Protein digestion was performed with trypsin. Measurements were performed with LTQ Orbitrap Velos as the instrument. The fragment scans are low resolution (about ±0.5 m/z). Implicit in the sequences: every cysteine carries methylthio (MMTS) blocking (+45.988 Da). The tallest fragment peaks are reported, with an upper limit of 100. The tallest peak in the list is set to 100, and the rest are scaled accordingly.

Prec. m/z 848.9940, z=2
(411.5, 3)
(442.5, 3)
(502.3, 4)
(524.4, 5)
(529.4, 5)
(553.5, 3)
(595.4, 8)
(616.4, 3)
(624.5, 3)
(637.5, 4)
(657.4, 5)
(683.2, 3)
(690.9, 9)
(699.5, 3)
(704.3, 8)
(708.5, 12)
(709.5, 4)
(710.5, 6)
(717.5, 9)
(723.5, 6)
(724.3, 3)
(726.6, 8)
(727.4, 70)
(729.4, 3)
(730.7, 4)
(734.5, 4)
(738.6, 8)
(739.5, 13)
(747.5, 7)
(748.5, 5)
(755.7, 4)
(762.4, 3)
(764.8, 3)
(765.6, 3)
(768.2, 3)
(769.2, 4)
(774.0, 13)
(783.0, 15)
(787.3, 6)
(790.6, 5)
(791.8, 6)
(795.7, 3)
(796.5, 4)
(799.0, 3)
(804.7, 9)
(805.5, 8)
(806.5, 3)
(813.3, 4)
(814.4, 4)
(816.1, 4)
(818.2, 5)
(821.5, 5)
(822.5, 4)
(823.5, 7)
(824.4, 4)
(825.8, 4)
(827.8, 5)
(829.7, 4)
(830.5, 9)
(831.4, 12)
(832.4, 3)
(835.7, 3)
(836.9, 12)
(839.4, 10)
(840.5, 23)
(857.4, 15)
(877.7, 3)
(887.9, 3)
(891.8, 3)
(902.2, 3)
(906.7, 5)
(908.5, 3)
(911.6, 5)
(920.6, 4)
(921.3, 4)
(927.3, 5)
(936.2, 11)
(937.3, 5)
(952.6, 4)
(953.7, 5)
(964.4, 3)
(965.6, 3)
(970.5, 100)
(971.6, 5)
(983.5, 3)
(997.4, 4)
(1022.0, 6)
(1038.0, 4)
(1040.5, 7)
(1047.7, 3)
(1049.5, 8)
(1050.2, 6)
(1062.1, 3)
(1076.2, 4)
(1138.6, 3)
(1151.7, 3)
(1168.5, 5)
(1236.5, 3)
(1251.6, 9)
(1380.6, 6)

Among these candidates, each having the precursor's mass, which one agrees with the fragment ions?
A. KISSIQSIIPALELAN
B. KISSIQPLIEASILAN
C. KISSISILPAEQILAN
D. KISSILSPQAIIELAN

Option A: KISSIQSIIPALELAN. The b and y ion matches total 15 for A, 10 for B, 8 for C and 9 for D.

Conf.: 0.99
Peaks accounted for: b6 657.4; b13^2 690.9; y7 727.4; b15^2 783.0; b8-H2O 839.4; b8 857.4; b9 970.5; b9 M+1 971.6; y10 1040.5; b10-H2O 1049.5; b11 1138.6; y11 1168.5; b12 1251.6; b13 1380.6